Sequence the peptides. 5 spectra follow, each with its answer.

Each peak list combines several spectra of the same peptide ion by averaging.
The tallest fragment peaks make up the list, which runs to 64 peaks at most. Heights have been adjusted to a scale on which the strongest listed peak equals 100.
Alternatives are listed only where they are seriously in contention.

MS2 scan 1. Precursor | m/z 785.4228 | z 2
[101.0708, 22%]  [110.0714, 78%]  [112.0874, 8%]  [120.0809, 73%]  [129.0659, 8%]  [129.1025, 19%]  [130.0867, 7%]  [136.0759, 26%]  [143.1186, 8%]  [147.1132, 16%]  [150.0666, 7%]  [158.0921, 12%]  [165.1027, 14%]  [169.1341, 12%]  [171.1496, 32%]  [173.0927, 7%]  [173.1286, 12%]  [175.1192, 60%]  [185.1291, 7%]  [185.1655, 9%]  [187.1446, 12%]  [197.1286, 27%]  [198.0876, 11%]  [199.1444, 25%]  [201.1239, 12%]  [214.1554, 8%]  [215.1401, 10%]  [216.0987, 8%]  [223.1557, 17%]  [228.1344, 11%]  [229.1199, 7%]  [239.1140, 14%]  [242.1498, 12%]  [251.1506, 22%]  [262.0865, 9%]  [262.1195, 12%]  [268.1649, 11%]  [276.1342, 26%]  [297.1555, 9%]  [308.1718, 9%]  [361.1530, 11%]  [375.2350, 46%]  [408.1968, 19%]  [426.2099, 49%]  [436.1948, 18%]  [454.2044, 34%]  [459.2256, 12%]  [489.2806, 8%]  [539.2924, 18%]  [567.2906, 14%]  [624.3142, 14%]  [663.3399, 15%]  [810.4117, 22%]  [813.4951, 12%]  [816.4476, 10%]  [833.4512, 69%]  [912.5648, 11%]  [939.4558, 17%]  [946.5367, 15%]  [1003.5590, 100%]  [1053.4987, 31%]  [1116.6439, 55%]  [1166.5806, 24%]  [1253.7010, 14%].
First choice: GGTTHLGLPVF[+0.9840]NTVR - high, 99%
PTMs: deamidation on F11
Share of listed intensity explained: 64%
Labelled peaks:
[101.0708, 22%](n/a)  [110.0714, 78%](imm. H)  [112.0874, 8%](imm. R-NH3)  [120.0809, 73%](imm. F)  [129.0659, 8%](n/a)  [129.1025, 19%](n/a)  [130.0867, 7%](n/a)  [136.0759, 26%](n/a)  [143.1186, 8%](n/a)  [147.1132, 16%](n/a)  [150.0666, 7%](n/a)  [158.0921, 12%](y1-NH3)  [165.1027, 14%](n/a)  [169.1341, 12%](internal PV-CO)  [171.1496, 32%](n/a)  [173.0927, 7%](n/a)  [173.1286, 12%](internal TV-CO)  [175.1192, 60%](y1)  [185.1291, 7%](n/a)  [185.1655, 9%](n/a)  [187.1446, 12%](n/a)  [197.1286, 27%](internal PV)  [198.0876, 11%](b3-H2O)  [199.1444, 25%](n/a)  [201.1239, 12%](internal TV)  [214.1554, 8%](n/a)  [215.1401, 10%](n/a)  [216.0987, 8%](b3)  [223.1557, 17%](internal HL-CO)  [228.1344, 11%](n/a)  [229.1199, 7%](n/a)  [239.1140, 14%](internal TH)  [242.1498, 12%](n/a)  [251.1506, 22%](internal HL)  [262.0865, 9%](n/a)  [262.1195, 12%](n/a)  [268.1649, 11%](internal GLP)  [276.1342, 26%](n/a)  [297.1555, 9%](n/a)  [308.1718, 9%](internal HLG)  [361.1530, 11%](n/a)  [375.2350, 46%](y3)  [408.1968, 19%](n/a)  [426.2099, 49%](a5)  [436.1948, 18%](b5-H2O)  [454.2044, 34%](b5)  [459.2256, 12%](internal PVF[+0.9840]N)  [489.2806, 8%](y4)  [539.2924, 18%](a6)  [567.2906, 14%](b6)  [624.3142, 14%](b7)  [663.3399, 15%](n/a)  [810.4117, 22%](n/a)  [813.4951, 12%](n/a)  [816.4476, 10%](b9-H2O)  [833.4512, 69%](y7)  [912.5648, 11%](n/a)  [939.4558, 17%](n/a)  [946.5367, 15%](y8)  [1003.5590, 100%](y9)  [1053.4987, 31%](n/a)  [1116.6439, 55%](y10)  [1166.5806, 24%](n/a)  [1253.7010, 14%](y11).

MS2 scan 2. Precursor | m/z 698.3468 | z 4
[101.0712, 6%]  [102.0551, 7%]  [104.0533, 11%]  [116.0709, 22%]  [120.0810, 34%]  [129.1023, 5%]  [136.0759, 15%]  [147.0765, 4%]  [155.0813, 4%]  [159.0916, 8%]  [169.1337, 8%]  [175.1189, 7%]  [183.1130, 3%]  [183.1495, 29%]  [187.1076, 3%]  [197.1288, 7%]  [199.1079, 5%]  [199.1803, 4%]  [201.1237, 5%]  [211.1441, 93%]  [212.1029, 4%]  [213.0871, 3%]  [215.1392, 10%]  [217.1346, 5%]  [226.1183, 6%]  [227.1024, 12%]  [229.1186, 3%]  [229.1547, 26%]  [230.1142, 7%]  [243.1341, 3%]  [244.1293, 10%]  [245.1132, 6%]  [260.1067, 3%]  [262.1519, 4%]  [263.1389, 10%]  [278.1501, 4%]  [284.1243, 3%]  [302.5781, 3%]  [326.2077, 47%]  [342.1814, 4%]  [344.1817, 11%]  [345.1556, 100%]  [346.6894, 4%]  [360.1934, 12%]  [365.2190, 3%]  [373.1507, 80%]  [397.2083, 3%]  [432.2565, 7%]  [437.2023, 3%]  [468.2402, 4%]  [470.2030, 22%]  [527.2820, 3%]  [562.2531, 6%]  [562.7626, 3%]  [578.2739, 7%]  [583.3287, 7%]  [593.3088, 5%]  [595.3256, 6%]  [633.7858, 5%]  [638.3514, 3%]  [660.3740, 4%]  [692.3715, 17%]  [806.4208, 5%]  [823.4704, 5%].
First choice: YGVDESLILAIMQTESSFNPYAVSR - fairly high, 90%
PTMs: none
Share of listed intensity explained: 16%
Labelled peaks:
[101.0712, 6%](imm. Q)  [102.0551, 7%](imm. E)  [104.0533, 11%](imm. M)  [116.0709, 22%](n/a)  [120.0810, 34%](imm. F)  [129.1023, 5%](n/a)  [136.0759, 15%](imm. Y)  [147.0765, 4%](n/a)  [155.0813, 4%](n/a)  [159.0916, 8%](n/a)  [169.1337, 8%](n/a)  [175.1189, 7%](y1)  [183.1130, 3%](n/a)  [183.1495, 29%](n/a)  [187.1076, 3%](n/a)  [197.1288, 7%](n/a)  [199.1079, 5%](n/a)  [199.1803, 4%](n/a)  [201.1237, 5%](n/a)  [211.1441, 93%](n/a)  [212.1029, 4%](n/a)  [213.0871, 3%](n/a)  [215.1392, 10%](n/a)  [217.1346, 5%](n/a)  [226.1183, 6%](n/a)  [227.1024, 12%](n/a)  [229.1186, 3%](n/a)  [229.1547, 26%](n/a)  [230.1142, 7%](n/a)  [243.1341, 3%](n/a)  [244.1293, 10%](n/a)  [245.1132, 6%](n/a)  [260.1067, 3%](n/a)  [262.1519, 4%](y2)  [263.1389, 10%](n/a)  [278.1501, 4%](n/a)  [284.1243, 3%](n/a)  [302.5781, 3%](n/a)  [326.2077, 47%](n/a)  [342.1814, 4%](n/a)  [344.1817, 11%](n/a)  [345.1556, 100%](n/a)  [346.6894, 4%](y6(2+))  [360.1934, 12%](n/a)  [365.2190, 3%](n/a)  [373.1507, 80%](n/a)  [397.2083, 3%](n/a)  [432.2565, 7%](y4)  [437.2023, 3%](n/a)  [468.2402, 4%](y8-H2O(2+))  [470.2030, 22%](n/a)  [527.2820, 3%](n/a)  [562.2531, 6%](n/a)  [562.7626, 3%](n/a)  [578.2739, 7%](n/a)  [583.3287, 7%](n/a)  [593.3088, 5%](n/a)  [595.3256, 6%](y5)  [633.7858, 5%](n/a)  [638.3514, 3%](n/a)  [660.3740, 4%](n/a)  [692.3715, 17%](y6)  [806.4208, 5%](y7)  [823.4704, 5%](n/a).

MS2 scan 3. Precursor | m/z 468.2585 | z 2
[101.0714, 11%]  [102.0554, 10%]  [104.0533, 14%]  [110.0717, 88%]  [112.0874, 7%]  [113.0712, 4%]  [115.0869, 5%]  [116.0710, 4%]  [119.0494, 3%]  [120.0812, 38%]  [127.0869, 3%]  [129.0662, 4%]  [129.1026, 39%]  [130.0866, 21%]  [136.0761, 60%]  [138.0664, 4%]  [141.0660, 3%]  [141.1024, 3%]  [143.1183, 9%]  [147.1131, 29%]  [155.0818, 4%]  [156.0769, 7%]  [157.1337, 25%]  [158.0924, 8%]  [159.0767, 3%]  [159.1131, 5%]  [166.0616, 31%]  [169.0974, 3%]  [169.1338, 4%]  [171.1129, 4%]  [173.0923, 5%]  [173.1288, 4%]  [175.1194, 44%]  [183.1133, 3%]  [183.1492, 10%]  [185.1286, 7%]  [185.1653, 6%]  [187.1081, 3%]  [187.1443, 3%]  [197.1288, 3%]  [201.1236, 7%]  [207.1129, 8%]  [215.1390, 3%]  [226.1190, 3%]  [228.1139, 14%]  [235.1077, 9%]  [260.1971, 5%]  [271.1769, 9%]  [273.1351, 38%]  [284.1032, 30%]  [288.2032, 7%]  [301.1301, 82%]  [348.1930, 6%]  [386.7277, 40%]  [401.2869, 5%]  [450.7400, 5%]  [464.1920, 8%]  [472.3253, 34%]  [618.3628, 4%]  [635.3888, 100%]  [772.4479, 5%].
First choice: YHYALLR - high, 99%
PTMs: none
Share of listed intensity explained: 62%
Labelled peaks:
[101.0714, 11%](n/a)  [102.0554, 10%](n/a)  [104.0533, 14%](n/a)  [110.0717, 88%](imm. H)  [112.0874, 7%](imm. R-NH3)  [113.0712, 4%](n/a)  [115.0869, 5%](n/a)  [116.0710, 4%](n/a)  [119.0494, 3%](n/a)  [120.0812, 38%](n/a)  [127.0869, 3%](n/a)  [129.0662, 4%](n/a)  [129.1026, 39%](n/a)  [130.0866, 21%](n/a)  [136.0761, 60%](imm. Y)  [138.0664, 4%](n/a)  [141.0660, 3%](n/a)  [141.1024, 3%](n/a)  [143.1183, 9%](n/a)  [147.1131, 29%](n/a)  [155.0818, 4%](n/a)  [156.0769, 7%](n/a)  [157.1337, 25%](internal AL-CO)  [158.0924, 8%](y1-NH3)  [159.0767, 3%](n/a)  [159.1131, 5%](n/a)  [166.0616, 31%](n/a)  [169.0974, 3%](n/a)  [169.1338, 4%](n/a)  [171.1129, 4%](n/a)  [173.0923, 5%](n/a)  [173.1288, 4%](n/a)  [175.1194, 44%](y1)  [183.1133, 3%](n/a)  [183.1492, 10%](n/a)  [185.1286, 7%](internal AL)  [185.1653, 6%](n/a)  [187.1081, 3%](n/a)  [187.1443, 3%](n/a)  [197.1288, 3%](n/a)  [201.1236, 7%](n/a)  [207.1129, 8%](internal YA-CO)  [215.1390, 3%](n/a)  [226.1190, 3%](n/a)  [228.1139, 14%](n/a)  [235.1077, 9%](internal YA)  [260.1971, 5%](n/a)  [271.1769, 9%](y2-NH3)  [273.1351, 38%](a2)  [284.1032, 30%](n/a)  [288.2032, 7%](y2)  [301.1301, 82%](b2)  [348.1930, 6%](internal YAL)  [386.7277, 40%](y6(2+))  [401.2869, 5%](y3)  [450.7400, 5%](n/a)  [464.1920, 8%](b3)  [472.3253, 34%](y4)  [618.3628, 4%](y5-NH3)  [635.3888, 100%](y5)  [772.4479, 5%](y6).

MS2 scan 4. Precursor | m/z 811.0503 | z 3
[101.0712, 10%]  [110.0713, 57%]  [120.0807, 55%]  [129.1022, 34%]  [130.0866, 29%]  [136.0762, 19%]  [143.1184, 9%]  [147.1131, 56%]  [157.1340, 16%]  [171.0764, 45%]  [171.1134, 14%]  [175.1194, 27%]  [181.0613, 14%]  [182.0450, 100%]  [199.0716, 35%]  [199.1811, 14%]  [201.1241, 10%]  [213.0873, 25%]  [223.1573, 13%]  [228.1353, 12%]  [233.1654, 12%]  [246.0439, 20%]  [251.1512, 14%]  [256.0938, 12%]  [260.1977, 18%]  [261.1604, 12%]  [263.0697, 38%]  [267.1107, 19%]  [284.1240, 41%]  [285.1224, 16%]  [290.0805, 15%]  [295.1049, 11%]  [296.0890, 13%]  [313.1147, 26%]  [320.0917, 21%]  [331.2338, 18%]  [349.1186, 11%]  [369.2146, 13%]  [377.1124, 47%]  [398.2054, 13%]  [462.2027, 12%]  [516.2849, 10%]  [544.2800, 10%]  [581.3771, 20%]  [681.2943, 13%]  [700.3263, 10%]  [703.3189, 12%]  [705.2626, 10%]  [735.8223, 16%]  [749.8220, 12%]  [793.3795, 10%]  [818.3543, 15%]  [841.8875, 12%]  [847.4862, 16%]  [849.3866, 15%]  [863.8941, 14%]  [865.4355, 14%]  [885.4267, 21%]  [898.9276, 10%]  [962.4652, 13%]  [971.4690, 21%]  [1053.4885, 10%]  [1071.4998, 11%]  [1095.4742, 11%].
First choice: DM[+15.9949]GGLPDALFVIDADHEHIAIK and a potassium ion in place of a proton (+37.956 Da), position not fixed by the fragments - high, 99%
Labelled peaks:
[101.0712, 10%](n/a)  [110.0713, 57%](imm. H)  [120.0807, 55%](imm. F)  [129.1022, 34%](y1-H2O)  [130.0866, 29%](y1-NH3)  [136.0762, 19%](n/a)  [143.1184, 9%](n/a)  [147.1131, 56%](y1)  [157.1340, 16%](n/a)  [171.0764, 45%](n/a)  [171.1134, 14%](n/a)  [175.1194, 27%](n/a)  [181.0613, 14%](n/a)  [182.0450, 100%](n/a)  [199.0716, 35%](b2-CH4SO)  [199.1811, 14%](n/a)  [201.1241, 10%](n/a)  [213.0873, 25%](n/a)  [223.1573, 13%](n/a)  [228.1353, 12%](internal GGL)  [233.1654, 12%](n/a)  [246.0439, 20%](n/a)  [251.1512, 14%](n/a)  [256.0938, 12%](b3-CH4SO)  [260.1977, 18%](y2)  [261.1604, 12%](n/a)  [263.0697, 38%](b2)  [267.1107, 19%](n/a)  [284.1240, 41%](internal PDA)  [285.1224, 16%](internal PDA+i)  [290.0805, 15%](n/a)  [295.1049, 11%](n/a)  [296.0890, 13%](n/a)  [313.1147, 26%](b4-CH4SO)  [320.0917, 21%](b3)  [331.2338, 18%](y3)  [349.1186, 11%](a4)  [369.2146, 13%](n/a)  [377.1124, 47%](b4)  [398.2054, 13%](n/a)  [462.2027, 12%](n/a)  [516.2849, 10%](n/a)  [544.2800, 10%](internal PDALF)  [581.3771, 20%](y5)  [681.2943, 13%](n/a)  [700.3263, 10%](n/a)  [703.3189, 12%](n/a)  [705.2626, 10%](n/a)  [735.8223, 16%](n/a)  [749.8220, 12%](n/a)  [793.3795, 10%](n/a)  [818.3543, 15%](n/a)  [841.8875, 12%](n/a)  [847.4862, 16%](n/a)  [849.3866, 15%](n/a)  [863.8941, 14%](n/a)  [865.4355, 14%](y15(2+))  [885.4267, 21%](y7)  [898.9276, 10%](n/a)  [962.4652, 13%](y17-H2O(2+))  [971.4690, 21%](y17(2+))  [1053.4885, 10%](y9-H2O)  [1071.4998, 11%](y9)  [1095.4742, 11%](n/a).

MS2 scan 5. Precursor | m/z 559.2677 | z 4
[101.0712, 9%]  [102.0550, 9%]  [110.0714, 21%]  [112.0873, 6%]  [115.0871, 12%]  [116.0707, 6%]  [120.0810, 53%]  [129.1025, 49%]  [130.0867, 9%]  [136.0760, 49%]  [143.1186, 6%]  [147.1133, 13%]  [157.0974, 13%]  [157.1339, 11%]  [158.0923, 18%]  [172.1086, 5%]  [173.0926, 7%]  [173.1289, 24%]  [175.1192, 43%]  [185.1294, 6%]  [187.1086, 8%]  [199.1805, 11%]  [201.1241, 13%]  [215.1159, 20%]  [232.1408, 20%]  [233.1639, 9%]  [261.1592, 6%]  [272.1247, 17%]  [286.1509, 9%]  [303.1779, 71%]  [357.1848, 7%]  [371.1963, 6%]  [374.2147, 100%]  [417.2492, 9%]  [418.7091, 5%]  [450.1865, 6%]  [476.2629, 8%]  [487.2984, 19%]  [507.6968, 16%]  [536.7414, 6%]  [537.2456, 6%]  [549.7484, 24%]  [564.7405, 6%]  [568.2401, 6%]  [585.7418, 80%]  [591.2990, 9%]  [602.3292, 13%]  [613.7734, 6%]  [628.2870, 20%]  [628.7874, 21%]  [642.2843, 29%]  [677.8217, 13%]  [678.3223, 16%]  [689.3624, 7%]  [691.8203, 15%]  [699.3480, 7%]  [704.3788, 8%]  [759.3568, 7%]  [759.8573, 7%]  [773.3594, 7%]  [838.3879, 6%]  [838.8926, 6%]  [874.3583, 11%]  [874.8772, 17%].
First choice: GVDVVAYANQDLVYSDLAAGR, carrying a potassium ion in place of a proton (+37.956 Da) at an undetermined site - high, 99%
Labelled peaks:
[101.0712, 9%](imm. Q)  [102.0550, 9%](n/a)  [110.0714, 21%](n/a)  [112.0873, 6%](imm. R-NH3)  [115.0871, 12%](n/a)  [116.0707, 6%](n/a)  [120.0810, 53%](n/a)  [129.1025, 49%](a2)  [130.0867, 9%](n/a)  [136.0760, 49%](imm. Y)  [143.1186, 6%](n/a)  [147.1133, 13%](n/a)  [157.0974, 13%](b2)  [157.1339, 11%](internal LA-CO)  [158.0923, 18%](y1-NH3)  [172.1086, 5%](n/a)  [173.0926, 7%](n/a)  [173.1289, 24%](n/a)  [175.1192, 43%](y1)  [185.1294, 6%](internal LA)  [187.1086, 8%](n/a)  [199.1805, 11%](n/a)  [201.1241, 13%](n/a)  [215.1159, 20%](y2-NH3)  [232.1408, 20%](y2)  [233.1639, 9%](n/a)  [261.1592, 6%](n/a)  [272.1247, 17%](b3)  [286.1509, 9%](y3-NH3)  [303.1779, 71%](y3)  [357.1848, 7%](y4-NH3)  [371.1963, 6%](b4)  [374.2147, 100%](y4)  [417.2492, 9%](n/a)  [418.7091, 5%](n/a)  [450.1865, 6%](n/a)  [476.2629, 8%](n/a)  [487.2984, 19%](y5)  [507.6968, 16%](n/a)  [536.7414, 6%](n/a)  [537.2456, 6%](n/a)  [549.7484, 24%](n/a)  [564.7405, 6%](n/a)  [568.2401, 6%](n/a)  [585.7418, 80%](n/a)  [591.2990, 9%](n/a)  [602.3292, 13%](y6)  [613.7734, 6%](n/a)  [628.2870, 20%](n/a)  [628.7874, 21%](n/a)  [642.2843, 29%](n/a)  [677.8217, 13%](n/a)  [678.3223, 16%](n/a)  [689.3624, 7%](y7)  [691.8203, 15%](n/a)  [699.3480, 7%](n/a)  [704.3788, 8%](n/a)  [759.3568, 7%](n/a)  [759.8573, 7%](n/a)  [773.3594, 7%](n/a)  [838.3879, 6%](y15-H2O(2+))  [838.8926, 6%](y15-H2O(2+)+i)  [874.3583, 11%](n/a)  [874.8772, 17%](n/a).

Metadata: Sample from Escherichia coli. Tandem mass spectra were obtained by HCD.